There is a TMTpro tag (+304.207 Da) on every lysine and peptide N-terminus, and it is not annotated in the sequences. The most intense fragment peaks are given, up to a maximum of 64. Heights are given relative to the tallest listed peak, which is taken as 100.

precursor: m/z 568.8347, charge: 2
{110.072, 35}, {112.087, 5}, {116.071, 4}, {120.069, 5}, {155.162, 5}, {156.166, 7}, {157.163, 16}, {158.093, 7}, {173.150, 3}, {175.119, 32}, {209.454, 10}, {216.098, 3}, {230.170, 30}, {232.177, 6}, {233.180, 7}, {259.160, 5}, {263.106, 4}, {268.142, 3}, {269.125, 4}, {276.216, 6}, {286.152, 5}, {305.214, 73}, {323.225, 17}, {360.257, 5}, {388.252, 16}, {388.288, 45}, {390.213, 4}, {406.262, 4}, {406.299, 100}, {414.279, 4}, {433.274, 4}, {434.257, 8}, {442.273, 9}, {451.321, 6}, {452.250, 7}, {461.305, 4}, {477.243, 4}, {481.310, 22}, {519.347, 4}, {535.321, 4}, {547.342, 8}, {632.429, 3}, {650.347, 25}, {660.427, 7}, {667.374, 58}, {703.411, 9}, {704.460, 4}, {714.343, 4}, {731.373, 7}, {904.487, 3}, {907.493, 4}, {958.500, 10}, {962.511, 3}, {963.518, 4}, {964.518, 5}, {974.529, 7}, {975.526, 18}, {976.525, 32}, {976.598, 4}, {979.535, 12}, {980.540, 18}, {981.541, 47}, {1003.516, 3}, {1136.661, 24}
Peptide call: ELLSSQR
Probability correct: 0.90
Mods: only the fixed ones
Elemental formula: C42[13C]7H86N12[15N]2O16
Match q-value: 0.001
Protein: SH3 and PX domain-containing protein 2B (SH3PXD2B, A1X283)
Neutral mass: 1135.655 Da
Residues whose order the peaks leave open: S5-Q6
Explained peaks:
{110.072, 35} unknown, {112.087, 5} Imm-R-NH3, {116.071, 4} unknown, {120.069, 5} unknown, {155.162, 5} unknown, {156.166, 7} unknown, {157.163, 16} unknown, {158.093, 7} y1-NH3, {173.150, 3} unknown, {175.119, 32} y1, {209.454, 10} unknown, {216.098, 3} unknown, {230.170, 30} unknown, {232.177, 6} unknown, {233.180, 7} unknown, {259.160, 5} unknown, {263.106, 4} unknown, {268.142, 3} unknown, {269.125, 4} unknown, {276.216, 6} unknown, {286.152, 5} y2-NH3, {305.214, 73} whole tag, {323.225, 17} unknown, {360.257, 5} unknown, {388.252, 16} unknown, {388.288, 45} unknown, {390.213, 4} y3, {406.262, 4} a1, {406.299, 100} unknown, {414.279, 4} unknown, {433.274, 4} unknown, {434.257, 8} b1, {442.273, 9} unknown, {451.321, 6} unknown, {452.250, 7} unknown, {461.305, 4} unknown, {477.243, 4} y4, {481.310, 22} unknown, {519.347, 4} a2, {535.321, 4} unknown, {547.342, 8} b2, {632.429, 3} a3, {650.347, 25} unknown, {660.427, 7} b3, {667.374, 58} unknown, {703.411, 9} y6, {704.460, 4} unknown, {714.343, 4} unknown, {731.373, 7} unknown, {904.487, 3} unknown, {907.493, 4} unknown, {958.500, 10} unknown, {962.511, 3} unknown, {963.518, 4} unknown, {964.518, 5} unknown, {974.529, 7} unknown, {975.526, 18} unknown, {976.525, 32} unknown, {976.598, 4} unknown, {979.535, 12} unknown, {980.540, 18} unknown, {981.541, 47} unknown, {1003.516, 3} unknown, {1136.661, 24} parent

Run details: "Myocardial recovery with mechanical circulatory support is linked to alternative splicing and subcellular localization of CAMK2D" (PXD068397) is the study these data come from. The sample derives from Homo sapiens. The proteins underwent trypsin digestion. Instrument used: Q Exactive HF-X. The software merged each recognised isotope cluster into one peak at charge 1.